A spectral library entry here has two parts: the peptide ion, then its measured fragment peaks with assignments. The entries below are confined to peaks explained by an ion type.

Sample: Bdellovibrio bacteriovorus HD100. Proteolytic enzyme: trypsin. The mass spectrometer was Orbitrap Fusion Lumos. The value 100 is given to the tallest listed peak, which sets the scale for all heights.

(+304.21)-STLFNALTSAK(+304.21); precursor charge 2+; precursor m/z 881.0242
<peaks>
- 305.2140 = 26 whole tag
- 333.1554 = 4 int(FNA)
- 364.2523 = 6 a(1)
- 392.2461 = 51 b(1)
- 451.3194 = 82 y(1)
- 465.2979 = 11 a(2)
- 475.2825 = 10 b(2)-H2O
- 493.2936 = 53 b(2)
- 522.3564 = 48 y(2)
- 578.3820 = 25 a(3)
- 588.3668 = 12 b(3)-H2O
- 606.3774 = 82 b(3)
- 609.3882 = 76 y(3)
- 692.4233 = 5 y(4)-H2O
- 710.4360 = 100 y(4)
- 725.4501 = 17 a(4)
- 753.4456 = 60 b(4)
- 823.5204 = 52 y(5)
- 839.4963 = 9 a(5)
- 867.4885 = 76 b(5)
- 872.0169 = 27 precursor-H2O^2
- 872.5103 = 33 precursor-NH3^2
- 894.5573 = 39 y(6)
- 910.5292 = 13 a(6)
- 920.5100 = 6 b(6)-H2O
- 938.5250 = 94 b(6)
- 1008.5996 = 43 y(7)
- 1023.6169 = 10 a(7)
- 1034.5814 = 4 b(7)-NH3
- 1051.6094 = 72 b(7)
- 1134.6449 = 9 b(8)-H2O
- 1135.6321 = 5 b(8)-NH3
- 1152.6580 = 45 b(8)
- 1155.6682 = 40 y(8)
- 1221.6810 = 18 b(9)-H2O
- 1239.6895 = 15 b(9)
- 1268.7491 = 16 y(9)
- 1292.7166 = 20 b(10)-H2O
- 1310.7253 = 14 b(10)
- 1369.7980 = 14 y(10)
</peaks>
P(correct): 0.99

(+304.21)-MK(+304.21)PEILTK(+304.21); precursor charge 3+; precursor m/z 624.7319
<peaks>
- 305.2141 = 49 whole tag
- 408.2627 = 10 a(1)
- 434.7809 = 57 b(2)^2
- 436.2545 = 38 b(1)
- 451.3195 = 86 y(1)
- 547.8301 = 46 b(4)^2
- 552.3662 = 51 y(2)
- 604.3718 = 47 b(5)^2
- 660.9105 = 42 b(6)^2
- 665.4495 = 48 y(3)
- 711.4373 = 24 b(7)^2
- 718.9720 = 20 y(7)^2
- 778.5364 = 18 y(4)
- 1004.6288 = 100 y(6)
</peaks>
P(correct): 0.99

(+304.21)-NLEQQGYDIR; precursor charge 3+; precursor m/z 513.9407
<peaks>
- 175.1183 = 14 y(1)
- 271.1758 = 8 y(2)-NH3
- 288.2022 = 85 y(2)
- 305.2141 = 9 whole tag
- 336.1183 = 5 int(GYD)
- 367.1848 = 6 y(6)-H2O^2
- 391.2618 = 6 a(1)
- 403.2281 = 11 y(3)
- 419.2563 = 100 b(1)
- 431.2135 = 3 y(7)-H2O^2
- 504.3449 = 24 a(2)
- 532.3398 = 75 b(2)
- 566.2902 = 5 y(4)
- 623.3133 = 44 y(5)
- 633.3862 = 8 a(3)
- 644.3593 = 3 b(3)-NH3
- 661.3818 = 48 b(3)
- 733.3580 = 6 y(6)-H2O
- 734.3457 = 12 y(6)-NH3
- 751.3692 = 18 y(6)
- 789.4424 = 8 b(4)
- 862.3987 = 12 y(7)-NH3
- 879.4261 = 15 y(7)
</peaks>
P(correct): 0.99

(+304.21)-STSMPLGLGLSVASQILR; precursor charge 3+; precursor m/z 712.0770
<peaks>
- 175.1183 = 9 y(1)
- 268.1646 = 53 int(PLG)
- 288.2031 = 15 y(2)
- 493.2926 = 12 b(2)
- 562.3162 = 24 b(3)-H2O
- 580.3229 = 60 b(3)
- 616.3720 = 42 y(5)
- 687.4120 = 65 y(6)
- 693.3526 = 24 b(4)-H2O
- 786.4796 = 41 y(7)
- 873.5131 = 100 y(8)
- 921.5056 = 19 b(6)
- 978.5173 = 59 b(7)
- 986.5938 = 21 y(9)
- 1043.6195 = 47 y(10)
- 1044.6185 = 48 y(10) 13C
- 1148.6227 = 17 b(9)
- 1213.7079 = 16 y(12)
</peaks>
P(correct): 0.99